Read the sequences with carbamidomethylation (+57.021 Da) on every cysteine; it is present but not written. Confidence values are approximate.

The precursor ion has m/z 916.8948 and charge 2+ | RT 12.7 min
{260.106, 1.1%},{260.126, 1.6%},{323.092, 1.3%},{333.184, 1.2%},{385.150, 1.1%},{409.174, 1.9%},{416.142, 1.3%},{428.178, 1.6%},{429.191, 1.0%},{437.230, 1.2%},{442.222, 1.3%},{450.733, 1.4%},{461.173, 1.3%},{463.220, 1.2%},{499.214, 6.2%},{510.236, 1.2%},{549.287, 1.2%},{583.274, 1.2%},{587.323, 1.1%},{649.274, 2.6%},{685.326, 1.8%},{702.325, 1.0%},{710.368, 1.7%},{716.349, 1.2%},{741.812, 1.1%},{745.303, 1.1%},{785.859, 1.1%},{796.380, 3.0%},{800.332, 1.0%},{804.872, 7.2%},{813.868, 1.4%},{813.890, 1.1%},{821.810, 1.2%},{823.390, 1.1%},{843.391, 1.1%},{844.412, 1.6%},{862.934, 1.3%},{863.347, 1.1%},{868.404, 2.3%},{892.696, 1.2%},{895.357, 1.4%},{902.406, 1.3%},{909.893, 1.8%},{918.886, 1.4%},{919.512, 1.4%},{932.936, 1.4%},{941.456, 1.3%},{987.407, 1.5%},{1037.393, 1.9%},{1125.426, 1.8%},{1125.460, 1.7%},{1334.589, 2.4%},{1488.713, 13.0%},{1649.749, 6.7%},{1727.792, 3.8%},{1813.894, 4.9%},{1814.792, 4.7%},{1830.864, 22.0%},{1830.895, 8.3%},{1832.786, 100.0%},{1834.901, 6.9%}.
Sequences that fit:
1) PNSEAPLSGSEDADDSNK 75%
2) something else 25%
Neutral mass: 1831.775 Da
Labelled peaks:
- 463.220: y4
- 649.274: y6
- 1037.393: y10
- 1334.589: y13
- 428.178: b4
- 499.214: b5
- 796.380: b8
- 1832.786: precursor

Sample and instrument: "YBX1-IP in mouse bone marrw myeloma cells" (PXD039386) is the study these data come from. Organism(s): Mus musculus. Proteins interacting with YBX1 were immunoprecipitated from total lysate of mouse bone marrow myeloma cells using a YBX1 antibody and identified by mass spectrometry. The sample: material: bone marrow myeloma cells; treatment: immunoprecipitation with anti-YBX1 antibody; extract: YBX1 immunoprecipitate, in-gel trypsin digest. The digest was prepared with trypsin. Acquisition details: instrument Q Exactive HF, fragmentation CID.